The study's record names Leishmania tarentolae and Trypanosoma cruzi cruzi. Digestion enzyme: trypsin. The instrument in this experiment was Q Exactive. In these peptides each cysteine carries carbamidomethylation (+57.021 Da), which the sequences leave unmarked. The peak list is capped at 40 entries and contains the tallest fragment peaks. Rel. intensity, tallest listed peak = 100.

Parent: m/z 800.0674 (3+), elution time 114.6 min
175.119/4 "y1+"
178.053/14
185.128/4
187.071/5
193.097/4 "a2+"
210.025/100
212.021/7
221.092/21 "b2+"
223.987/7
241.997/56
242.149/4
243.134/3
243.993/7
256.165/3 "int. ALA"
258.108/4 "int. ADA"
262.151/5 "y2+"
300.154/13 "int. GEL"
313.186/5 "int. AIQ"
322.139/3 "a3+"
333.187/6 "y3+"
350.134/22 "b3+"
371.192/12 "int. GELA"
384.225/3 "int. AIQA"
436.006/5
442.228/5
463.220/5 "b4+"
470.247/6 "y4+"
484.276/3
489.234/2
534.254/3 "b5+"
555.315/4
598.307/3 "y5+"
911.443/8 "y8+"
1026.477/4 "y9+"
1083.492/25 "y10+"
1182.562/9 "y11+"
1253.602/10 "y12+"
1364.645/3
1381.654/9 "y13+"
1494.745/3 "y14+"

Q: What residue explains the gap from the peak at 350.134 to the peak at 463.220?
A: The spacing of 113.086 matches leucine or isoleucine (L/I), whose residue mass is 113.084.

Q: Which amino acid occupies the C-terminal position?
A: Arginine [R].

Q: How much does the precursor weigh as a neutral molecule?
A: Evaluating 3 × (m/z − 1.00728) gives 2397.180 Da.

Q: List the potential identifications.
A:
- YGELADALAIQAVGDGQQQHASR (99%)

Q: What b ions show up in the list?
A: b2, b3, b4 and b5.